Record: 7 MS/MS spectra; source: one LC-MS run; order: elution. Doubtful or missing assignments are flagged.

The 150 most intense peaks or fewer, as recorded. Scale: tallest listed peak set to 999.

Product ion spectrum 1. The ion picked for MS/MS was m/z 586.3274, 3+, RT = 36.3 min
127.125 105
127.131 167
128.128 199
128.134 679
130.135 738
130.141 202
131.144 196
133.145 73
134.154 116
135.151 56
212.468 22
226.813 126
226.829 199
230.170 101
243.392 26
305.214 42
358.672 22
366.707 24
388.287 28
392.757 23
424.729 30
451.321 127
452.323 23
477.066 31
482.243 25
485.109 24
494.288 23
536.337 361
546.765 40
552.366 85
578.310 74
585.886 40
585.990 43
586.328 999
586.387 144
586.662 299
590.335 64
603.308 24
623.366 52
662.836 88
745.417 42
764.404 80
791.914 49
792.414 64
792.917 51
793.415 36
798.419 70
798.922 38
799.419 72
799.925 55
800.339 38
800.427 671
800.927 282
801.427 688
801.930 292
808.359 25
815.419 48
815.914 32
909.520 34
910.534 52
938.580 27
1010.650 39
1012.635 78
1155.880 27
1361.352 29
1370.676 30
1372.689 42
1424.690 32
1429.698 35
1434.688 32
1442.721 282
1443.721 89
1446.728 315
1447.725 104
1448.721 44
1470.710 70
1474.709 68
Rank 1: [TMTpro]-GSQ[Deamidated]NRDEITK[TMTpro] (confidence 0.80)
Peak annotations: 127.125 [reporter] | 127.131 [reporter] | 128.128 [reporter] | 128.134 [reporter] | 130.135 [reporter] | 130.141 [reporter] | 131.144 [reporter] | 133.145 [reporter] | 134.154 [reporter] | 135.151 [reporter] | 305.214 [tag ion] | 424.729 [b5++] | 451.321 [y1] | 452.323 [y1 iso1] | 482.243 [b6++] | 546.765 [b7++] | 552.366 [y2] | 578.310 [b3] | 586.328 [p+++] | 586.662 [p+++ iso1] | 590.335 [y7++] | 603.308 [b8++] | 909.520 [y5]

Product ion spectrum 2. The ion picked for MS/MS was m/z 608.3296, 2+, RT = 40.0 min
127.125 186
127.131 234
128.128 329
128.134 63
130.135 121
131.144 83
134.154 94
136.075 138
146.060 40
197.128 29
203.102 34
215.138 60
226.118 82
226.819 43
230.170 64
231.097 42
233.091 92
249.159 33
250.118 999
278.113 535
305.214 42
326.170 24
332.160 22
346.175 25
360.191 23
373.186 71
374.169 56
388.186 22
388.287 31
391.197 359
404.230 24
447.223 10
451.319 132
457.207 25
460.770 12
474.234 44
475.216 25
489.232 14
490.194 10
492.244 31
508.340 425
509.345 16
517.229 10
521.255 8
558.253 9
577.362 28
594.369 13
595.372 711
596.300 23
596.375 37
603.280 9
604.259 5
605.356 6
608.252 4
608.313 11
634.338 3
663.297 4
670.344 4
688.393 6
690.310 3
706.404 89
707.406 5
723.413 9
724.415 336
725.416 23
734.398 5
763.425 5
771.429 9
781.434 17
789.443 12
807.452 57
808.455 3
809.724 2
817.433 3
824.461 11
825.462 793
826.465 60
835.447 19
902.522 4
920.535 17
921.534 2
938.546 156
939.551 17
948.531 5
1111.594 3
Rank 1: NYITESGK[TMTpro] (confidence 0.99)
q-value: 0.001
Peak annotations: 127.125 [reporter] | 127.131 [reporter] | 128.128 [reporter] | 128.134 [reporter] | 130.135 [reporter] | 131.144 [reporter] | 134.154 [reporter] | 136.075 [imm(Y)] | 197.128 [int(IT-H2O)] | 203.102 [int(TE-CO)] | 215.138 [int(IT)] | 231.097 [int(TE)] | 250.118 [a2] | 278.113 [b2] | 305.214 [tag ion] | 373.186 [b3-H2O] | 374.169 [b3-NH3] | 391.197 [b3] | 404.230 [y5-H2O++] | 451.319 [y1] | 460.770 [y6-H2O++] | 474.234 [b4-H2O] | 475.216 [b4-NH3] | 492.244 [b4] | 508.340 [y2] | 509.345 [y2 iso1] | 577.362 [y3-H2O] | 595.372 [y3] | 596.375 [y3 iso1] | 603.280 [b5-H2O] | 604.259 [b5-NH3] | 690.310 [b6-H2O] | 706.404 [y4-H2O] | 707.406 [y4-H2O iso1] | 724.415 [y4] | 725.416 [y4 iso1] | 807.452 [y5-H2O] | 808.455 [y5-H2O iso1] | 825.462 [y5] | 826.465 [y5 iso1] | 920.535 [y6-H2O] | 921.534 [y6-H2O iso1] | 938.546 [y6] | 939.551 [y6 iso1]

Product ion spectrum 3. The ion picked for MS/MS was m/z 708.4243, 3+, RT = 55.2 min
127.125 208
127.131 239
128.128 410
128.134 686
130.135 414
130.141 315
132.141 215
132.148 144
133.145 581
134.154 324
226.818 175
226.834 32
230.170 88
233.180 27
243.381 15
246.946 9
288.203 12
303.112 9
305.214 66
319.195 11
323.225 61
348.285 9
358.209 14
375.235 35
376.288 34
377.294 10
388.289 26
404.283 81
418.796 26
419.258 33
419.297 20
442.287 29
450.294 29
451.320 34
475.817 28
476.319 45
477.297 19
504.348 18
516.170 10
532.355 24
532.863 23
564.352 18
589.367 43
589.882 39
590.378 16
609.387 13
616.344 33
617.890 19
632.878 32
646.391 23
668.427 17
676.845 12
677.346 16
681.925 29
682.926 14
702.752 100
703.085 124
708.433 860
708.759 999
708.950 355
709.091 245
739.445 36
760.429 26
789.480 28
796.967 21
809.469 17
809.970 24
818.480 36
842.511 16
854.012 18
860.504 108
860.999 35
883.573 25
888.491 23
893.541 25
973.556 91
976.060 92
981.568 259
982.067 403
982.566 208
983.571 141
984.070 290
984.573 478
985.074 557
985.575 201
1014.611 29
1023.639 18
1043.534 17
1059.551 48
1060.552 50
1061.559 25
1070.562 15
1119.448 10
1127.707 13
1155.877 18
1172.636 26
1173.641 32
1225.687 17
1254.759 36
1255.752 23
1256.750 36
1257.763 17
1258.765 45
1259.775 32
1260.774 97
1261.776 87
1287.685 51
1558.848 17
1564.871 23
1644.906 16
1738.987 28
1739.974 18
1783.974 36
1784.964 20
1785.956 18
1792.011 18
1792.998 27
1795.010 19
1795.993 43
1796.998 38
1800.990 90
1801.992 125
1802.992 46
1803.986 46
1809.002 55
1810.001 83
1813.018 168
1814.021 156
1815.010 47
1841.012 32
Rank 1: [TMTpro]-VK[TMTpro]NLNGQNGTISLR via the M+1 peak (confidence 0.90)
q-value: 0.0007
Peak annotations: 127.125 [reporter] | 127.131 [reporter] | 128.128 [reporter] | 128.134 [reporter] | 130.135 [reporter] | 130.141 [reporter] | 132.141 [reporter] | 132.148 [reporter] | 133.145 [reporter] | 134.154 [reporter] | 288.203 [y2] | 305.214 [tag ion] | 358.209 [y3-NH3] | 375.235 [y3] | 376.288 [a1] | 377.294 [a1 iso1] | 404.283 [b1] | 418.796 [b2++] | 419.297 [b2++ iso1] | 475.817 [b3++] | 476.319 [b3++ iso1] | 532.355 [b4++] | 589.367 [y5] | 609.387 [b6-NH3++] | 617.890 [b6++] | 646.391 [y6] | 681.925 [b7++] | 760.429 [y7] | 809.469 [b10-NH3++] | 809.970 [b10-NH3++ iso1] | 888.491 [y8] | 1059.551 [y10] | 1060.552 [y10 iso1] | 1061.559 [y10 iso2] | 1172.636 [y11] | 1173.641 [y11 iso1]

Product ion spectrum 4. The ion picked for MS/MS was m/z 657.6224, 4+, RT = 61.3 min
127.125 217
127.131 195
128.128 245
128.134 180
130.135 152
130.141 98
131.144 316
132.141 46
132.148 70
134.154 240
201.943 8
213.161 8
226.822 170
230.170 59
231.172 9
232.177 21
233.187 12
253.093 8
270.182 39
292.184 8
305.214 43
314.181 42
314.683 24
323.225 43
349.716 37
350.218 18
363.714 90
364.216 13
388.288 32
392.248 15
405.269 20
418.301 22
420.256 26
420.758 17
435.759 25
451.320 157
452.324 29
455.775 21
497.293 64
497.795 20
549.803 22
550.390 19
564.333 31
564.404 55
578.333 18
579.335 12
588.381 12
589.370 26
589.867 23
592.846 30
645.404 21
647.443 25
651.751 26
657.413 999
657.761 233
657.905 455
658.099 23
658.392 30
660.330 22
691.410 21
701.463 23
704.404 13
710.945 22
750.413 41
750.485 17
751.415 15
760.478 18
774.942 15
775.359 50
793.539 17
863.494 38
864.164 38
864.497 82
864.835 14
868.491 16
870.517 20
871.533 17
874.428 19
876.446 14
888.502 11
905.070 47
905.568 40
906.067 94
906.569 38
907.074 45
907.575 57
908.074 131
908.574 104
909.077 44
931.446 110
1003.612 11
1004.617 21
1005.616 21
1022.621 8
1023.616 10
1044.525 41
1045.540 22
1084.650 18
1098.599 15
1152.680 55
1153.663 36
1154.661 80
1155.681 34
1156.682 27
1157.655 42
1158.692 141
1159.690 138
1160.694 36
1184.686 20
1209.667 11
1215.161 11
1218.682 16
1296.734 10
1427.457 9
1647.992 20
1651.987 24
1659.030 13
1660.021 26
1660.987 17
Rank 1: [TMTpro]-HGQVLATYAVALGGNPQGHK[TMTpro] via the M+1 peak (confidence 0.99)
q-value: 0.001
Peak annotations: 127.125 [reporter] | 127.131 [reporter] | 128.128 [reporter] | 128.134 [reporter] | 130.135 [reporter] | 130.141 [reporter] | 131.144 [reporter] | 132.141 [reporter] | 132.148 [reporter] | 134.154 [reporter] | 305.214 [tag ion] | 314.181 [b3++] | 314.683 [b3++ iso1] | 363.714 [b4++] | 364.216 [b4++ iso1] | 420.256 [b5++] | 420.758 [b5++ iso1] | 435.759 [y5++] | 451.320 [y1] | 452.324 [y1 iso1] | 455.775 [b6++] | 497.293 [b7-H2O++] | 497.795 [b7-H2O++ iso1] | 549.803 [y8++] | 588.381 [y2] | 645.404 [y3] | 870.517 [y5] | 1098.599 [y8]

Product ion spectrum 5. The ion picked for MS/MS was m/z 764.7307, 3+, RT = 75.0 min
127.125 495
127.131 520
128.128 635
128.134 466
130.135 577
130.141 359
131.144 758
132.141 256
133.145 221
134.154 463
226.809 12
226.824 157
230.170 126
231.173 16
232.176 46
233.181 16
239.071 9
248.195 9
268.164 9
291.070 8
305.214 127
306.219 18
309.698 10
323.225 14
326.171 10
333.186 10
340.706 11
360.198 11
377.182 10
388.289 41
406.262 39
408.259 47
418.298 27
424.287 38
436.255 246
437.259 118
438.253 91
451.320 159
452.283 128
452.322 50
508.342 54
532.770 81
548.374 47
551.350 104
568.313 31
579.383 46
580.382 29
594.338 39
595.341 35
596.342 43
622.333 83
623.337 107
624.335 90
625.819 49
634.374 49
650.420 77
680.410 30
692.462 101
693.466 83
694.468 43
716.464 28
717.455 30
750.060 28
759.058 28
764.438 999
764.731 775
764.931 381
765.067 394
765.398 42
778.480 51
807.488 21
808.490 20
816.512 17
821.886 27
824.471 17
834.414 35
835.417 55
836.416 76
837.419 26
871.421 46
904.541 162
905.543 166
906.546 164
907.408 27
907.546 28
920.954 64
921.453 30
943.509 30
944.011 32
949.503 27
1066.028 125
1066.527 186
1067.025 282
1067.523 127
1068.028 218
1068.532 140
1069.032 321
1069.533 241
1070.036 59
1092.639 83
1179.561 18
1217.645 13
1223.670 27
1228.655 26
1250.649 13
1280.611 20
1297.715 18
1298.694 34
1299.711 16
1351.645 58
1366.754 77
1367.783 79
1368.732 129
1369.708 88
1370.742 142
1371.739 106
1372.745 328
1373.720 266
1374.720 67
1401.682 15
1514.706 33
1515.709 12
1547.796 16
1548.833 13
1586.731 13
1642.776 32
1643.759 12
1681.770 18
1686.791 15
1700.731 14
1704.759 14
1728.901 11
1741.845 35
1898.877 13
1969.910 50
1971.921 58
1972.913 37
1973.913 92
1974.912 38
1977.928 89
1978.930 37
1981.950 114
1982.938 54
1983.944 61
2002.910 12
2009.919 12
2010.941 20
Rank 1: [TMTpro]-FVVQYATDSMTSQGK[TMTpro] + a sodium ion in place of a proton (+21.982 Da) (site open) (confidence 0.90)
Peak annotations: 127.125 [reporter] | 127.131 [reporter] | 128.128 [reporter] | 128.134 [reporter] | 130.135 [reporter] | 130.141 [reporter] | 131.144 [reporter] | 132.141 [reporter] | 133.145 [reporter] | 134.154 [reporter] | 305.214 [tag ion] | 306.219 [tag ion iso1] | 424.287 [a1] | 451.320 [y1] | 452.283 [b1] | 452.322 [y1 iso1] | 508.342 [y2] | 551.350 [b2] | 650.420 [b3] | 759.058 [p-NH3+++] | 764.731 [p+++] | 765.067 [p+++ iso1] | 765.398 [p+++ iso2] | 778.480 [b4] | 821.886 [y12++] | 824.471 [y5] | 871.421 [y13++] | 920.954 [y14++] | 921.453 [y14++ iso1] | 1179.561 [y8] | 1250.649 [b8] | 1280.611 [y9] | 1351.645 [y10] | 1514.706 [y11] | 1515.709 [y11 iso1] | 1642.776 [y12] | 1741.845 [y13]

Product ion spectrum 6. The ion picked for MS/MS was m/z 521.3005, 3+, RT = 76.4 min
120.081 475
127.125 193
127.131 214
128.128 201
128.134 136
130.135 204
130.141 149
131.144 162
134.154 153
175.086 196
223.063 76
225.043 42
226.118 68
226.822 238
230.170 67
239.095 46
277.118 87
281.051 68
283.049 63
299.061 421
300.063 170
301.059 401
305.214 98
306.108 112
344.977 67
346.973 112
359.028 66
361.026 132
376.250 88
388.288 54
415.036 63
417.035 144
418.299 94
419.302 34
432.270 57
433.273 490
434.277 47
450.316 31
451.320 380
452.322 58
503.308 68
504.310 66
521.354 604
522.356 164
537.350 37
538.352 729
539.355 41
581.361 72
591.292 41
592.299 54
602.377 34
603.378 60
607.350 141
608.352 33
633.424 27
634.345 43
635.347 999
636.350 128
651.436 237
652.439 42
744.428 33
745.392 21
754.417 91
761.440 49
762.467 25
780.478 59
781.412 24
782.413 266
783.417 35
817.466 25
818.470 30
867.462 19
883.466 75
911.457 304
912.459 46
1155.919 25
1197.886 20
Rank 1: [TMTpro]-AGW[Oxidation]FELSK[TMTpro] (confidence 0.90)
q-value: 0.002
Peak annotations: 120.081 [imm(F)] | 127.125 [reporter] | 127.131 [reporter] | 128.128 [reporter] | 128.134 [reporter] | 130.135 [reporter] | 130.141 [reporter] | 131.144 [reporter] | 134.154 [reporter] | 277.118 [int(FE)] | 305.214 [tag ion] | 376.250 [b1] | 433.273 [b2] | 434.277 [b2 iso1] | 451.320 [y1] | 452.322 [y1 iso1] | 538.352 [y2] | 539.355 [y2 iso1] | 607.350 [a3] | 608.352 [a3 iso1] | 633.424 [y3-H2O] | 635.347 [b3] | 636.350 [b3 iso1] | 651.436 [y3] | 652.439 [y3 iso1] | 754.417 [a4] | 762.467 [y4-H2O] | 780.478 [y4] | 782.413 [b4] | 783.417 [b4 iso1] | 883.466 [a5] | 911.457 [b5] | 912.459 [b5 iso1]

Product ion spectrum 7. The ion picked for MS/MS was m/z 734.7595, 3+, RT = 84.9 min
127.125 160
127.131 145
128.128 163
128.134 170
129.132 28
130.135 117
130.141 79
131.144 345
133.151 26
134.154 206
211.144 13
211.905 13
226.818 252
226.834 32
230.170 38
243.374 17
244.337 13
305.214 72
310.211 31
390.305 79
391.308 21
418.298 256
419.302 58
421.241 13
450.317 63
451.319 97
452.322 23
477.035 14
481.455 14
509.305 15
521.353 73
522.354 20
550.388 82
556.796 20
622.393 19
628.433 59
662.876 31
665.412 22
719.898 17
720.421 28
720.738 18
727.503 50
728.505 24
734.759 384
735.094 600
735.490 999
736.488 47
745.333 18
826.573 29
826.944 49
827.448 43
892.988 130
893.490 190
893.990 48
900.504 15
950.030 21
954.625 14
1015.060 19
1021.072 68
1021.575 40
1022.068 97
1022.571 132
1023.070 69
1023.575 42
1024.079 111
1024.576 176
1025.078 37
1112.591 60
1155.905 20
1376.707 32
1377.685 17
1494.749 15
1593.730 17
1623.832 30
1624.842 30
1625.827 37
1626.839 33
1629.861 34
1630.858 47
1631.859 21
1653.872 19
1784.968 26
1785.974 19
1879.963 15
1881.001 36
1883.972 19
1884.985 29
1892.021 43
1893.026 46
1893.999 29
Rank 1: [TMTpro]-LPIVVYTPDNVDVK[TMTpro] with a sodium ion in place of a proton (+21.982 Da) (unlocalised) (confidence 0.90)
Peak annotations: 127.125 [reporter] | 127.131 [reporter] | 128.128 [reporter] | 128.134 [reporter] | 129.132 [reporter] | 130.135 [reporter] | 130.141 [reporter] | 131.144 [reporter] | 133.151 [reporter] | 134.154 [reporter] | 305.214 [tag ion] | 310.211 [int(PIV)] | 390.305 [a1] | 391.308 [a1 iso1] | 418.298 [b1] | 419.302 [b1 iso1] | 451.319 [y1] | 452.322 [y1 iso1] | 550.388 [y2] | 556.796 [y7++] | 628.433 [b3] | 665.412 [y3] | 727.503 [b4] | 728.505 [b4 iso1] | 734.759 [p+++] | 735.094 [p+++ iso1] | 826.573 [b5] | 892.988 [y13++] | 893.490 [y13++ iso1] | 893.990 [y13++ iso2] | 1112.591 [y7] | 1376.707 [y9] | 1784.968 [y13] | 1785.974 [y13 iso1]

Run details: Proteolytic enzyme: trypsin. What were the spectra measured on? Orbitrap Fusion Lumos.